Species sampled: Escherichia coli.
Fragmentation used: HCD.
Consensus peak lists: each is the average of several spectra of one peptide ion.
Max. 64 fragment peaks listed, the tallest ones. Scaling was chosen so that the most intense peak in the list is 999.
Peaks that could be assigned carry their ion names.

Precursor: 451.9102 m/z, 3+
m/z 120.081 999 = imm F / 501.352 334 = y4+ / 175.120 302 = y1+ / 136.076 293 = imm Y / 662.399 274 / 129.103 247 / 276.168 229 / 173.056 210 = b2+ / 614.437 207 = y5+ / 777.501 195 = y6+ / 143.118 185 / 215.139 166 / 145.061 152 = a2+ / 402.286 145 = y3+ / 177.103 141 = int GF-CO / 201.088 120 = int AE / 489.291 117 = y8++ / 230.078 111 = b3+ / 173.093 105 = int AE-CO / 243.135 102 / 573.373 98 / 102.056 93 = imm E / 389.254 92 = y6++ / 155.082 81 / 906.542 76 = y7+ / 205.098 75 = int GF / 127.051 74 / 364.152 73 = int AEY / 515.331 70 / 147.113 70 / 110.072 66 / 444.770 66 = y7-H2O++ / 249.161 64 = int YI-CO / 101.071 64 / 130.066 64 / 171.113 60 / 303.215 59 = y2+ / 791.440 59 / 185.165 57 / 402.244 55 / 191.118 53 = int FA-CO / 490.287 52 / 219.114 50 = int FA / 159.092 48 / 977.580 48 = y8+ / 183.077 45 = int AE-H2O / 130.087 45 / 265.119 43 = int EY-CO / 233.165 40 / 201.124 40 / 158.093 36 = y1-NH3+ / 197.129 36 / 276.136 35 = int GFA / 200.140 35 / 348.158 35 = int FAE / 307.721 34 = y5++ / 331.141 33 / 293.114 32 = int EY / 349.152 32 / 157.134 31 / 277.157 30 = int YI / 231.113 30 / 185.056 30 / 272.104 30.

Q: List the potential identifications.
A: DGGFAEYIVVKR, near certain